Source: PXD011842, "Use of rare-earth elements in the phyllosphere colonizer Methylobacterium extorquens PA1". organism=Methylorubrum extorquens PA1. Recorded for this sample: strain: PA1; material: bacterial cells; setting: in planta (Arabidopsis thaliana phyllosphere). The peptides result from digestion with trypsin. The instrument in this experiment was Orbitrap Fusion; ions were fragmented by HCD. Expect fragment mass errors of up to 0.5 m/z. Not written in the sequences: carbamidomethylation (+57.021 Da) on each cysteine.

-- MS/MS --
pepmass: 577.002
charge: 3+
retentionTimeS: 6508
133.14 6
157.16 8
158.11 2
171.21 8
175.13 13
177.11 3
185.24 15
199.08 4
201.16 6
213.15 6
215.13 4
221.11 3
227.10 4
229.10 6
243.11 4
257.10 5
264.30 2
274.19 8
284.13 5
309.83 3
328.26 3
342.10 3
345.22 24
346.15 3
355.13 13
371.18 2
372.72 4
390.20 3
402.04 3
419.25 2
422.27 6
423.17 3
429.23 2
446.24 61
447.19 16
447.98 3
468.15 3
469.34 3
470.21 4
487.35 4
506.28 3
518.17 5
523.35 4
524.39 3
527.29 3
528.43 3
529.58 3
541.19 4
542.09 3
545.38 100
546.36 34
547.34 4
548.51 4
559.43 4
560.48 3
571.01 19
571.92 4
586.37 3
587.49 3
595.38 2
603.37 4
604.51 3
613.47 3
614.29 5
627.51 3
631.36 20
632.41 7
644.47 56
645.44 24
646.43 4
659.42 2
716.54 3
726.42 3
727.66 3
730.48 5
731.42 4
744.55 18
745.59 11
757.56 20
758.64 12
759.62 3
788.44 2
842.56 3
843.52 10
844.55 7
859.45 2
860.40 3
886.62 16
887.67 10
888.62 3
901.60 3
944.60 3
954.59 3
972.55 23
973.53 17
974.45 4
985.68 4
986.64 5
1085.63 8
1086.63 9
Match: LAGPEYLVEIVVTAVR
Posterior probability: 99%
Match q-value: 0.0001
Measured neutral mass: 1727.984 Da
Peak assignments:
175.13: y1
274.19: y2
345.22: y3
446.24: y4
545.38: y5
644.47: y6
757.56: y7
886.62: y8
985.68: y9
185.24: b2
631.36: b6
843.52: b8
972.55: b9
1085.63: b10
328.26: y3-NH3
726.42: b7-H2O
744.55: y13++ or b7
571.01: parent-H2O+++
447.19: y4 13C
546.36: y5 13C
632.41: b6 13C
645.44: y6 13C
758.64: y7 13C
844.55: b8 13C
887.67: y8 13C
973.53: b9 13C